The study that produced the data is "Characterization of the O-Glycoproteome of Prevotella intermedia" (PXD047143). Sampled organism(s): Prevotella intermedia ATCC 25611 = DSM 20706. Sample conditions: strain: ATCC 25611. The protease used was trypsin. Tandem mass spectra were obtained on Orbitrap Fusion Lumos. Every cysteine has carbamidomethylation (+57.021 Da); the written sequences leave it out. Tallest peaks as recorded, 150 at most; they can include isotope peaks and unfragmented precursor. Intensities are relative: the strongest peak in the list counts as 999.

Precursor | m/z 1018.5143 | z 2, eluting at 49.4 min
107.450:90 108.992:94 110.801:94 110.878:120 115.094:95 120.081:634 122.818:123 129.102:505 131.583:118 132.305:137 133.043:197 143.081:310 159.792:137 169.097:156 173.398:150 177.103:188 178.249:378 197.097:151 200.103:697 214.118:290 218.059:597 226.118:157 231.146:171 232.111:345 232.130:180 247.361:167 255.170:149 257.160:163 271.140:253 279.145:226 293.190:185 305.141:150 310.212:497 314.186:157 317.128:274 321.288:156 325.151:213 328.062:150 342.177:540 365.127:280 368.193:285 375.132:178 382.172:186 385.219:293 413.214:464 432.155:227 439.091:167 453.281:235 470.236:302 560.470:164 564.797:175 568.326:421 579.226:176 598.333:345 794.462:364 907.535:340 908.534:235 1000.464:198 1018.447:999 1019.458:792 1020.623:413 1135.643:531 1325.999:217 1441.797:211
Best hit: AAAQAGKPVLLDFTGFGCVN
Probability correct: 0.99
Modifications: only the fixed ones | Molecular formula: C91H142N24O27S | Monoisotopic mass: 2035.0197 Da | Precursor mass error: -2.8 ppm | Backbone bonds with an ion: 10 of 19 | Termini: one end was not made by the enzyme
Peak assignments: 120.08 = immonium F | 133.04 = immonium C(cam) | 143.08 = b2 | 214.12 = b3 | 232.13 = y2 | 257.16 = internal AGK | 271.14 = internal AAQ | 310.21 = internal PVL | 317.13 = internal GCV | 325.15 = b4-NH3 | 342.18 = b4 | 365.13 = internal FGC | 375.13 = y3-NH3 | 385.22 = a5 | 413.21 = b5 | 432.16 = y4-NH3 | 470.24 = b6 | 568.33 = b12²⁺ | 579.23 = y5-NH3 | 598.33 = b7 | 907.54 = b10 | 908.53 = b10 isotope | 1020.62 = b11 | 1135.64 = b12